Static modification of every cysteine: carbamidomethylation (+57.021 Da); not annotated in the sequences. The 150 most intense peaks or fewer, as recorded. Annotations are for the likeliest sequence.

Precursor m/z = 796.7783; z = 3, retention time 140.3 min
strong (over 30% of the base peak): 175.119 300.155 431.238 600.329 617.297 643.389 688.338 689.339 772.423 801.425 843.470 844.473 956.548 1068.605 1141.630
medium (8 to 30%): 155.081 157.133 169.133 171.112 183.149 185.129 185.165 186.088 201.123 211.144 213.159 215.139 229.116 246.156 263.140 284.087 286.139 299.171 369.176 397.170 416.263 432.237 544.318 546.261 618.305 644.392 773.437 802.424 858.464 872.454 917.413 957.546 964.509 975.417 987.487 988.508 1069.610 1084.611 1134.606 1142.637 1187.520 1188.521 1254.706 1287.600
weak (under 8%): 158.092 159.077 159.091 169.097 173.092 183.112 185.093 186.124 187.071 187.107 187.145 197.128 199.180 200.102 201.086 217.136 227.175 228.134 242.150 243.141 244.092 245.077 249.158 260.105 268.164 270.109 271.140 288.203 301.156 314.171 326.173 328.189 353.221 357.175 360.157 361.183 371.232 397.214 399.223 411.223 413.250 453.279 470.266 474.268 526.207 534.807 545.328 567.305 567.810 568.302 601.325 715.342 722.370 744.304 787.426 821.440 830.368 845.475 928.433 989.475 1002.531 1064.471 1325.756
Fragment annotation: 158.09: y1-NH3 | 175.12: y1 | 242.15: int(ALG) | 243.14: b3 | 246.16: y2 | 268.16: int(GPL) | 270.11: int(DGP) | 286.14: int(LDG) | 299.17: int(LGQ) | 314.17: int(LAE) | 326.17: int(PLD) | 357.18: int(EVQ) | 416.26: y4 | 453.28: b5 | 470.27: y9-NH3^2 | 544.32: y5 | 567.81: b12^2 | 568.30: b6 | 643.39: y6 | 644.39: y6 M+1 | 722.37: b8 | 772.42: y7 | 773.44: b16^2 | 843.47: y8 | 844.47: y8 M+1 | 845.48: y8 M+2 | 956.55: y9 | 957.55: y9 M+1 | 964.51: b10 | 1084.61: y10 | 1134.61: b12 | 1141.63: y11 | 1142.64: y11 M+1 | 1254.71: y12 | 1325.76: y13
Rank 1: GGKPLDGPLEVALGQLAEVQGLAR
Confidence: 99%
Formula: C105H178N30O33
Monoisotopic mass: 2387.3173 Da
Intensity explained: 37%
Backbone bonds with an ion: 17 of 23
Protein's organism: Ruegeria pomeroyi
Neutral mass: 2387.313 Da
Probably mixed in: LDAVMQGDLDEVIDALAADGQAR, charge 3, m/z 796.06; its peaks: 229.12: b2 | 300.16: b3 | 399.22: b4 | 431.24: y4 | 546.26: y5 | 617.30: y6 | 688.34: y7 | 715.34: b7 | 830.37: b8 | 872.45: y9 | 987.49: y10 | 1187.52: b11

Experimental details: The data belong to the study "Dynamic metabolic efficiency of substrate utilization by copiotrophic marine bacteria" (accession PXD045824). The study covers Alteromonas macleodii and Ruegeria pomeroyi DSS-3. Digest: trypsin. MS/MS acquired on Orbitrap Fusion.